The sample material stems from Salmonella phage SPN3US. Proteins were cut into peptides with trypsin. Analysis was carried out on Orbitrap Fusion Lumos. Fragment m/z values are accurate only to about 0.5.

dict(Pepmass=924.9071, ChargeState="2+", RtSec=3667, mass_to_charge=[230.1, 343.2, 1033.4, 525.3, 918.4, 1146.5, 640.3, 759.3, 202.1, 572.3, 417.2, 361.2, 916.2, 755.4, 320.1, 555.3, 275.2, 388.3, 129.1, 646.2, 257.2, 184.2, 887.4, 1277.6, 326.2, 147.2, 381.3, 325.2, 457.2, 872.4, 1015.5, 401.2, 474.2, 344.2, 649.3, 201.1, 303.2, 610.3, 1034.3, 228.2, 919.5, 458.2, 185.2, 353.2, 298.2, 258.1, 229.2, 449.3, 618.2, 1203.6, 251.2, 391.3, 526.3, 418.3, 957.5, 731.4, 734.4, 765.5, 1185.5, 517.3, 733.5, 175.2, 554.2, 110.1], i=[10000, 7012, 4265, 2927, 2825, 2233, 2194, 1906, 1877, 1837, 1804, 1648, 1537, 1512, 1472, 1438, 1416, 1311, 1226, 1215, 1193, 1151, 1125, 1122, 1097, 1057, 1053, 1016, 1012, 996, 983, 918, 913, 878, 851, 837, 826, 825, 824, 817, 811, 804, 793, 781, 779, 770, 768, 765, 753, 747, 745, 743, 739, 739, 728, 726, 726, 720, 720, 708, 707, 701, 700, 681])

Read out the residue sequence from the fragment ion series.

The precursor m/z of 924.9071 at charge 2+ translates to a neutral mass of 1847.800 Da.

y ladder from the C-terminus, baseline water + proton = 19.018:
y1 147.2: +128.2 = K/Q
y2 275.2: +128.0 = K/Q
y3 388.3: +113.1 = L/I
y4 525.3: +137.0 = H
y5 640.3: +115.0 = D
y6 755.4: +115.1 = D
y7 918.4: +163.0 = Y
y8 1033.4: +115.0 = D
y9 1146.5: +113.1 = L/I
y10 1277.6: +131.1 = M
Step from the last y ion to MH+: 571.2 = residues not identified by this step

b ions: N-terminus first, starting mass one proton (1.007):
b2 230.1: +229.1 = a gap that fits D + N, or K/Q + T (order open)
b3 343.2: +113.1 = L/I
b4 457.2: +114.0 = N
b5 572.3: +115.1 = D

Combined: (229.1 Da)LNDMLDYDDHL(K/Q)(K/Q). These steps give only the mass of each gap. Any L could be I.

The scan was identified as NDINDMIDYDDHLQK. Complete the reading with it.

229.1: ND, 229.070 by calculation
The whole peptide comes to 1847.800 Da, against 1847.800 measured.

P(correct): 0.99
Assigned peaks: 110.1 -> imm(H); 129.1 -> y1-H2O; 147.2 -> y1; 202.1 -> a2; 230.1 -> b2; 257.2 -> y2-H2O; 275.2 -> y2; 325.2 -> b3-H2O; 326.2 -> b3-NH3; 343.2 -> b3; 388.3 -> y3; 457.2 -> b4; 517.3 -> y8^2; 525.3 -> y4; 526.3 -> y4 M+1; 554.2 -> b5-H2O; 555.3 -> b5-NH3; 572.3 -> b5; 640.3 -> y5; 731.4 -> b12^2; 755.4 -> y6; 916.2 -> precursor-H2O^2; 918.4 -> y7; 919.5 -> y7 M+1; 1015.5 -> y8-H2O; 1033.4 -> y8; 1034.3 -> y8 M+1; 1146.5 -> y9; 1277.6 -> y10